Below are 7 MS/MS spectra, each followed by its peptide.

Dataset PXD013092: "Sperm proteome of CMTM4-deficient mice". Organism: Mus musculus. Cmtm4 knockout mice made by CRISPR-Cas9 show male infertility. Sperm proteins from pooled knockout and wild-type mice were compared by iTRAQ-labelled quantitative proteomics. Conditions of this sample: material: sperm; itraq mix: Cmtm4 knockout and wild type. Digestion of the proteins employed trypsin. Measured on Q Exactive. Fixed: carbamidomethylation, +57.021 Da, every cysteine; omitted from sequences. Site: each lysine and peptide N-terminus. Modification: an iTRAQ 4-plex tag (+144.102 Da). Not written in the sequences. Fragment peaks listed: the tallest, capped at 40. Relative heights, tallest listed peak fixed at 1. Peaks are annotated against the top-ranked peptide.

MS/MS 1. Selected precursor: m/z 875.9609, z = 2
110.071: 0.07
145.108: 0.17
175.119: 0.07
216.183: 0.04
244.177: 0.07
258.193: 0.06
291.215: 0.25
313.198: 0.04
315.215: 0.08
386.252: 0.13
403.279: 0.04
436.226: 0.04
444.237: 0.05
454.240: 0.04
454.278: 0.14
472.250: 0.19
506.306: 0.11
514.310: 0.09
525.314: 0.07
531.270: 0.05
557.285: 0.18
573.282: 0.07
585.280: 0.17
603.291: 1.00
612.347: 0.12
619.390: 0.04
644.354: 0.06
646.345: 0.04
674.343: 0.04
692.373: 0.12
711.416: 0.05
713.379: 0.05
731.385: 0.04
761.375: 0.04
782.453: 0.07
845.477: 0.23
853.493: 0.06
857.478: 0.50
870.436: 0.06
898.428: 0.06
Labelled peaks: 291.215 y1 +K | 454.278 y2 +Y | 525.314 y3 +A | 612.347 y4 +S | 711.416 y5 +V | 782.453 y6 +A | 853.493 y7 +A | 244.177 b1 +V | 315.215 b2 +A | 386.252 b3 +A | 514.310 b4 +Q | 674.343 b5 +C | 761.375 b6 +S | 898.428 b7 +H | 216.183 a1 | 646.345 a5 | 870.436 a7 | 110.071 immonium H | 145.108 tag ion
Ranking:
1. VAAQCSHAAVSAYK | 0.99
Matched intensity: 35%; Bonds covered: 13 of 13; Source protein: Peptidyl-tRNA hydrolase 2, mitochondrial (Ptrh2, Q8R2Y8)

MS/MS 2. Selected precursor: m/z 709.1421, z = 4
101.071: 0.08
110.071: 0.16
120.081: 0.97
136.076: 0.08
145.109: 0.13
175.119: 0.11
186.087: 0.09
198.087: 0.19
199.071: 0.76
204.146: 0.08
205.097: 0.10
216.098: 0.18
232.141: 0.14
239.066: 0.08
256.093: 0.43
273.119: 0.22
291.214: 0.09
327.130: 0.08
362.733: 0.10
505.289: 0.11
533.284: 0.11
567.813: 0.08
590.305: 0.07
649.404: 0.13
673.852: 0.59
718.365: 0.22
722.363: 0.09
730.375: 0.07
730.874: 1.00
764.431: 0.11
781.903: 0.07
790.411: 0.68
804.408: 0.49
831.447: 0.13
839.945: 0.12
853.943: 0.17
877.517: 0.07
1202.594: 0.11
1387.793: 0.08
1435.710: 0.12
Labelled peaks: 175.119 y1 +R | 649.404 y5 | 764.431 y6 +D | 877.517 y7 +L | 1387.793 y12 | 362.733 b5(2+) | 101.071 immonium Q | 110.071 immonium H | 120.081 immonium F | 145.109 tag ion
Ranking:
1. RPVINAGDGVGEHPTQALLDIFTIR | 0.90
Matched intensity: 22%; Bonds covered: 6 of 24; Source protein: Multifunctional protein CAD (Cad, B2RQC6)

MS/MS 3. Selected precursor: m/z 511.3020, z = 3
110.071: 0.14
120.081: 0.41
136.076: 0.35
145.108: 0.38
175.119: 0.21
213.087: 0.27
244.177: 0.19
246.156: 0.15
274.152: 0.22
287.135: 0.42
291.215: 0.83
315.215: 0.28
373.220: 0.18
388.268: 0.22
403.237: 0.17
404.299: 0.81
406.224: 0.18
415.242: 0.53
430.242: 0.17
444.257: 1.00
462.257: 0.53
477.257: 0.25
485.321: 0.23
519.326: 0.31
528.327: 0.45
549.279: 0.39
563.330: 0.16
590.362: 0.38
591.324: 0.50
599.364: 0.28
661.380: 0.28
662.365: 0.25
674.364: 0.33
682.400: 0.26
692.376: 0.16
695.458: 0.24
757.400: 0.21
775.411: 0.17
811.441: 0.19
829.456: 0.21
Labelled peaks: 291.215 y1 +K | 404.299 y2 +I | 519.326 y3 +D | 590.362 y4 +A | 415.242 b3 +AAQ | 528.327 b4 +L | 599.364 b5 +A | 829.456 b7 +TE | 682.400 b6-H2O | 811.441 b7-H2O | 145.108 tag ion
Ranking:
1. AAQLATEIADIK | 0.99
Matched intensity: 36%; Bonds covered: 8 of 11; Source protein: Early endosome antigen 1 (Eea1, Q8BL66)

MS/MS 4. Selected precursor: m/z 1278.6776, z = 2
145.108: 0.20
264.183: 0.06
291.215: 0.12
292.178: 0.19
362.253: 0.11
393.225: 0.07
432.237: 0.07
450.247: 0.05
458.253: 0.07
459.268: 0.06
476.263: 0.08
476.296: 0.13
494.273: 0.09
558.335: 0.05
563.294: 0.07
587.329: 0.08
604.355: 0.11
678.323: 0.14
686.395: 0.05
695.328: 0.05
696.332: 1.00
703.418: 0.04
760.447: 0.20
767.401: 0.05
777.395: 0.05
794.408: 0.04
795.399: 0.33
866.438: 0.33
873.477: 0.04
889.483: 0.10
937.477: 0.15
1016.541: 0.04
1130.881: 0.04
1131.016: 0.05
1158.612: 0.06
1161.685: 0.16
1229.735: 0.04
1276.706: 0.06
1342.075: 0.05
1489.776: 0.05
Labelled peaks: 291.215 y1 +K | 362.253 y2 +A | 476.296 y3 +N | 604.355 y4 +Q | 703.418 y5 +V | 760.447 y6 +G | 889.483 y7 +E | 1161.685 y8 +K | 1276.706 y9 +D | 292.178 b1 +F | 393.225 b2 +T | 494.273 b3 +T | 696.332 b5 +SD | 795.399 b6 +V | 866.438 b7 +A | 937.477 b8 +A | 459.268 y3-NH3 | 587.329 y4-NH3 | 686.395 y5-NH3 | 1489.776 y11-NH3 | 476.263 b3-H2O | 563.294 b4-H2O | 678.323 b5-H2O | 777.395 b6-H2O | 264.183 a1 | 767.401 a6 | 558.335 internal KEGV | 145.108 tag ion
Ranking:
1. FTTSDVAAIETDKEGVQNAK | 0.99
Matched intensity: 87%; Bonds covered: 16 of 19; Source protein: Hexokinase-1 (Hk1, P17710)

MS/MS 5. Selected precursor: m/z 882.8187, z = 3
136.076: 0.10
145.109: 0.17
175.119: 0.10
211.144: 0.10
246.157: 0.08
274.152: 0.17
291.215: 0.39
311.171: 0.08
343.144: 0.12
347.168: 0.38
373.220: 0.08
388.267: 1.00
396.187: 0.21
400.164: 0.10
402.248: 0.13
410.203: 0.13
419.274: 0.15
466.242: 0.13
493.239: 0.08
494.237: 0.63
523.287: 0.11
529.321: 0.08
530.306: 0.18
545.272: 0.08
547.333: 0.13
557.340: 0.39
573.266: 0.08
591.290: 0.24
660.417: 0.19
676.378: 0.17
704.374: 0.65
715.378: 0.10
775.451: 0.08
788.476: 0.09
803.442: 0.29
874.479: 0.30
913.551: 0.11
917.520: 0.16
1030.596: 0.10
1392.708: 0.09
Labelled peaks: 291.215 y1 +K | 419.274 y2 +Q | 547.333 y3 +Q | 660.417 y4 +L | 788.476 y5 +Q | 917.520 y6 +E | 1030.596 y7 +L | 347.168 b2 +SD | 494.237 b3 +F | 591.290 b4 +P | 704.374 b5 +L | 803.442 b6 +V | 874.479 b7 +A | 402.248 y2-NH3 | 529.321 y3-H2O | 530.306 y3-NH3 | 466.242 a3 | 676.378 a5 | 775.451 a6 | 211.144 internal PL | 410.203 internal PPTN | 573.266 internal PPTNY | 136.076 immonium Y | 145.109 tag ion
Ranking:
1. SDFPLVAPPTNYGLLEQLQQK | 0.99
Matched intensity: 64%; Bonds covered: 13 of 20; Source protein: Cilia- and flagella-associated protein 107 (Cfap107, Q4KKZ1)

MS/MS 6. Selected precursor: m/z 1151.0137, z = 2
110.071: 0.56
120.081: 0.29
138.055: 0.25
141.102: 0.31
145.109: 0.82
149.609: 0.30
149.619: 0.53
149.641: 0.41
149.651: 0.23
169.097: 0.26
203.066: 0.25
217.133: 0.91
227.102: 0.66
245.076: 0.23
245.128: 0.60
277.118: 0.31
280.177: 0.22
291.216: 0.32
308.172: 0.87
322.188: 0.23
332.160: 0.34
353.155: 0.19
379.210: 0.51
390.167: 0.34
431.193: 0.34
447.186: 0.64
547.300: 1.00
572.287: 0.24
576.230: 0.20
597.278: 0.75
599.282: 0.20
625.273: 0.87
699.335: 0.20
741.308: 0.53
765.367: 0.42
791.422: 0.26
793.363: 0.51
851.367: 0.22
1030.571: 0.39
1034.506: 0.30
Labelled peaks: 741.308 y6 | 308.172 b1 +Y | 379.210 b2 +A | 547.300 b4 +PA | 791.422 b6 +PF | 1034.506 b9 +GEG | 699.335 b12(2+) +HPE | 277.118 y2-H2O | 280.177 a1 | 332.160 internal PFS | 390.167 internal PEY | 431.193 internal PFGE | 447.186 internal PFSD | 576.230 internal PFSDE | 599.282 internal PAPFGE | 625.273 internal PFGEGH | 110.071 immonium H | 120.081 immonium F | 145.109 tag ion
Ranking:
1. YAPAPFGEGHPEYPFSDEF | 0.90
Matched intensity: 52%; Bonds covered: 7 of 18; Source protein: Aldo-keto reductase family 1, member C19 (Akr1c19, G3X9Y6)

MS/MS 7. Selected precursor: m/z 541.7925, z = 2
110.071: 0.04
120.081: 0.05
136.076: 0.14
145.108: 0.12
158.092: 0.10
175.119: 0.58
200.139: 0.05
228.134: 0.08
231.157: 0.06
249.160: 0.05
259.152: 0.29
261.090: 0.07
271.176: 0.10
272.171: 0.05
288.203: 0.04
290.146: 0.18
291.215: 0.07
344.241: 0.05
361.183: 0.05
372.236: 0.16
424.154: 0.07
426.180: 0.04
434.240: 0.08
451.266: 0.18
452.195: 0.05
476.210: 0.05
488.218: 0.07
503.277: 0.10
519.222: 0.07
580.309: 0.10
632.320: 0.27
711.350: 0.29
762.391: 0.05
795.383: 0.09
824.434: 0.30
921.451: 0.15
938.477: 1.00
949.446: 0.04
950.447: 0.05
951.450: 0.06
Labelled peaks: 175.119 y1 +R | 288.203 y2 +L | 451.266 y3 +Y | 580.309 y4 +E | 711.350 y5 +M | 824.434 y6 +I | 259.152 b1 +N | 372.236 b2 +I | 503.277 b3 +M | 632.320 b4 +E | 795.383 b5 +Y | 158.092 y1-NH3 | 271.176 y2-NH3 | 434.240 y3-NH3 | 231.157 a1 | 344.241 a2 | 261.090 internal ME | 424.154 internal MEY | 136.076 immonium Y | 145.108 tag ion
Ranking:
1. NIMEYLR | 0.99
Matched intensity: 59%; Bonds covered: 6 of 6; Source protein: Fibrinogen alpha chain (Fga, E9PV24)